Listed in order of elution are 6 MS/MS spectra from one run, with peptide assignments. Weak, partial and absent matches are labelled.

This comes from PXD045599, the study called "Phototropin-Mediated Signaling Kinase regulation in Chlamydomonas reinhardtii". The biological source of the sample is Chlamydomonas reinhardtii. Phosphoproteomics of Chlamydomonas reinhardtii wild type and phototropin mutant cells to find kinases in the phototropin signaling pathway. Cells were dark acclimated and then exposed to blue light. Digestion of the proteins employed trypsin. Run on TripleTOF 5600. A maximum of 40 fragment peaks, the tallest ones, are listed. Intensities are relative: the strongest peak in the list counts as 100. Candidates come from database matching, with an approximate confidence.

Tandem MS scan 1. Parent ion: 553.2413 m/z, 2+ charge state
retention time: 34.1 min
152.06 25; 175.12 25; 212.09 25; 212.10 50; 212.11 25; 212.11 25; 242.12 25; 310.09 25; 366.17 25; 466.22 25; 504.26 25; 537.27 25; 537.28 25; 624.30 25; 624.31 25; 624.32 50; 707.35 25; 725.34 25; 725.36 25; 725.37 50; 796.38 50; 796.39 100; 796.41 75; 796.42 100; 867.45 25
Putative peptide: S[Phospho]AAATSAYQR
Chance of being right: 90%
Modifications: phosphorylation on S1; From protein: Pyruvate kinase (CHLRE_06g280950v5, A0A2K3DPM5); Observed mass: 1104.468 Da
Identified fragments: 212.10: b3-H3PO4, 310.09: b3, 504.26: prec-H3PO4^2, 537.28: y4, 624.31: y5, 707.35: y6-H2O, 725.36: y6, 796.39: y7, 867.45: y8

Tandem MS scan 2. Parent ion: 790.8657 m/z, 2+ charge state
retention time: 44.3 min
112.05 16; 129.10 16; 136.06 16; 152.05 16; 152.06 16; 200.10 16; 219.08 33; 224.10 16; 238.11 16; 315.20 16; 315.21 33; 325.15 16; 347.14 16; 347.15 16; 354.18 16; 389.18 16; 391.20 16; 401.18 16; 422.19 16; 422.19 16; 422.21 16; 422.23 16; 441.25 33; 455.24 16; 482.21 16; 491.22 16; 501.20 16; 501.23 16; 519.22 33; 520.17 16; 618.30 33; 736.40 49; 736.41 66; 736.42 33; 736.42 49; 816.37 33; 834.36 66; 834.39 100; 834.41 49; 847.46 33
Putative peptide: GAAM[Oxidation]TAVEPPTGS[Phospho]PAK
Chance of being right: 85%
Modifications: oxidation on M4 and phosphorylation on S13; From protein: Flagellar associated protein (CHLRE_11g467531v5, A0A2K3D764); Observed mass: 1579.717 Da
Identified fragments: 200.10: b3, 315.21: y3, 347.14: b4, 441.25: y5-H3PO4, 482.21: y9^2, 501.20: b6-H2O, 519.22: b6, 618.30: b7, 736.40: y8-H3PO4, 816.37: y8-H2O, 834.39: y8

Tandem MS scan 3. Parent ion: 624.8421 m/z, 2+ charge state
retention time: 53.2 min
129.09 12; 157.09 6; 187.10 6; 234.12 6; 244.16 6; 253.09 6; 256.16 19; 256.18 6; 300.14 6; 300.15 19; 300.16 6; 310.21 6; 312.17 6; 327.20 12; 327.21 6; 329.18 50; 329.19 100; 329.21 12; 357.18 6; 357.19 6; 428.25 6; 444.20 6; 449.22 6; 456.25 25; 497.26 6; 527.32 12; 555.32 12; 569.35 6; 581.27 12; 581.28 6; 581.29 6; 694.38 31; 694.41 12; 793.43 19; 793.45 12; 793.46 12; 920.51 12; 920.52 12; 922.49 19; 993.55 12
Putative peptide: GVVAEVIHDPGR
Chance of being right: 99%
Modifications: none; From protein: Uncharacterized protein (CHLRE_12g535851v5, A0A2K3D552); Observed mass: 1247.670 Da
Identified fragments: 256.16: b3, 300.16: VAE internal, 312.17: y3-NH3, 327.21: b4, 329.19: y3, 428.25: a5, 456.25: b5, 497.26: y9^2, 527.32: a6, 555.32: b6, 581.28: y5, 694.38: y6, 793.43: y7

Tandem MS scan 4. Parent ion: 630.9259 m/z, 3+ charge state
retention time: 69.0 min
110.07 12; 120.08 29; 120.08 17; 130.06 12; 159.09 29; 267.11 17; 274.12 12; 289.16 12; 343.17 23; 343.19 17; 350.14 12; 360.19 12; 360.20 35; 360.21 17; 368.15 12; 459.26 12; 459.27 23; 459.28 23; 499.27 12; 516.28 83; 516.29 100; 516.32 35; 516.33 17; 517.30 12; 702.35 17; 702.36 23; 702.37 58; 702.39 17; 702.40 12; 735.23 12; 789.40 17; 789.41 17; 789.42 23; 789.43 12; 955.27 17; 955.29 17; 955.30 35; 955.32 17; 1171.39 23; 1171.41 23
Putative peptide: HETS[Phospho]SMSDFSWGVANR
Chance of being right: 35%
Could also be: HETSS[Phospho]MSDFSWGVANR 30%; HETSSMS[Phospho]DFSWGVANR 30%
Observed mass: 1889.756 Da
Identified fragments (first sequence): 110.07: immonium H, 120.08: immonium F, 159.09: immonium W, 267.11: b2, 274.12: SW internal, 289.16: y2, 343.17: y3-NH3, 350.14: b3-H2O, 360.20: y3, 368.15: b3, 459.27: y4, 516.28: y5, 702.37: y6, 789.40: y7, 955.29: b8, 1171.39: b10-H2O

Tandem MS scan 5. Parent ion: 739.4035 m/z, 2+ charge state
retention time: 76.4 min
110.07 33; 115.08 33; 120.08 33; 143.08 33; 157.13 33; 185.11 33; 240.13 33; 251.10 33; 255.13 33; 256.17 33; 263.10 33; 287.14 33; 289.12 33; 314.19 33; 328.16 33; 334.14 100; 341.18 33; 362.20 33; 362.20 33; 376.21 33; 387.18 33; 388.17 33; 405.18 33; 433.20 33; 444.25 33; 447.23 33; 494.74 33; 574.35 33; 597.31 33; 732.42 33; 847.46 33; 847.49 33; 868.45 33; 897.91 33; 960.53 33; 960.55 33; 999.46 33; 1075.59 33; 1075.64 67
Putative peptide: IAAFDLDGTLVNTK
Chance of being right: 90%
Modifications: none; From protein: Crossover junction endonuclease MUS81-like HHH domain-containing protein (CHLRE_09g388726v5, A0A2K3DDZ0); Observed mass: 1476.792 Da
Identified fragments: 256.17: b3, 362.20: y3, 444.25: y4-NH3, 574.35: y5, 732.42: y7, 847.46: y8, 960.53: y9

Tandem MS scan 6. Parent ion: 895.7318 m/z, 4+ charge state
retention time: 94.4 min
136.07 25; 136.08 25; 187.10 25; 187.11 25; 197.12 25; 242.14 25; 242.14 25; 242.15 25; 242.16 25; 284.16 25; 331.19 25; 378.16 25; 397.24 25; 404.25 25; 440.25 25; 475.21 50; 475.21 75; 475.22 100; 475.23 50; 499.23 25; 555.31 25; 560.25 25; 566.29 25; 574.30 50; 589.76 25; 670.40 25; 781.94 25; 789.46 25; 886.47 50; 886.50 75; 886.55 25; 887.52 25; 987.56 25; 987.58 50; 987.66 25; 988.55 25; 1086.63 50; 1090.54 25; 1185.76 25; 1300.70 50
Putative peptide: LQLFGGSDNTGPLYVTGSIPVYDVVTPGQSIVSAK
Chance of being right: 60%
Observed mass: 3578.898 Da
Identified fragments: 136.08: immonium Y, 242.15: b2, 404.25: y4, 475.22: PVYD internal, 574.30: PVYDV internal, 781.94: y15^2, 789.46: y8, 886.50: y9, 987.56: y10, 1086.63: y11, 1090.54: b11, 1300.70: y13